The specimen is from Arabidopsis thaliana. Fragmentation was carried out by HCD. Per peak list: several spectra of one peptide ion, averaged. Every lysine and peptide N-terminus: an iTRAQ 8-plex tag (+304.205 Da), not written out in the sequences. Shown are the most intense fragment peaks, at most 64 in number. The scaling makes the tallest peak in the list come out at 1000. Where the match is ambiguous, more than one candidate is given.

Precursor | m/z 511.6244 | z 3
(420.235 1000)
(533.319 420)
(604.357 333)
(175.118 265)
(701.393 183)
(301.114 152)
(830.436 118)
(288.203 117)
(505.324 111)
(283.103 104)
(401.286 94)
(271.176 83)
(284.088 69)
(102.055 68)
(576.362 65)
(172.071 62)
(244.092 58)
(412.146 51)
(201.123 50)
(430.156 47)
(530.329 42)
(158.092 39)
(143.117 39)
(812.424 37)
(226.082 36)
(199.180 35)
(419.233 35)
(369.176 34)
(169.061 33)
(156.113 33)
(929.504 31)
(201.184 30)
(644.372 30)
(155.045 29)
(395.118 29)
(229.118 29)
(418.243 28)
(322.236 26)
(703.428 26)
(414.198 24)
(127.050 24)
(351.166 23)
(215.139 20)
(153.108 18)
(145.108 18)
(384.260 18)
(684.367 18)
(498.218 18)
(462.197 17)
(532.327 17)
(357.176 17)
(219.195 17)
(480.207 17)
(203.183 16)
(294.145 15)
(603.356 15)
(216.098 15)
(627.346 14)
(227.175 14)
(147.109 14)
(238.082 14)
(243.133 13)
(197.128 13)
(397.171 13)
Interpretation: DLAVEGNEIIR
Confidence: 99%
Modifications: only the fixed ones | Calculated monoisotopic mass: 1531.8513 Da | Intensity explained: 84% | Bond coverage: 10 of 10
Peak annotations: [(102.055, "immonium E"), (158.092, "y1-NH3"), (172.071, "int. GN"), (175.118, "y1"), (199.180, "int. II-CO"), (201.123, "int. VE-CO"), (215.139, "int. EI-CO"), (216.098, "int. NE-CO"), (226.082, "int. NE-H2O"), (227.175, "int. II"), (229.118, "int. VE"), (243.133, "int. EI"), (244.092, "int. NE"), (271.176, "y2-NH3"), (283.103, "int. EGN-H2O"), (288.203, "y2"), (301.114, "int. EGN"), (357.176, "int. NEI"), (384.260, "y3-NH3"), (401.286, "y3"), (414.198, "int. GNEI"), (420.235, "b1"), (430.156, "int. EGNE"), (505.324, "a2"), (530.329, "y4"), (533.319, "b2"), (576.362, "a3"), (604.357, "b3"), (627.346, "y5-NH3"), (644.372, "y5"), (684.367, "y6-NH3"), (701.393, "y6"), (703.428, "b4"), (812.424, "y7-H2O"), (830.436, "y7"), (929.504, "y8")]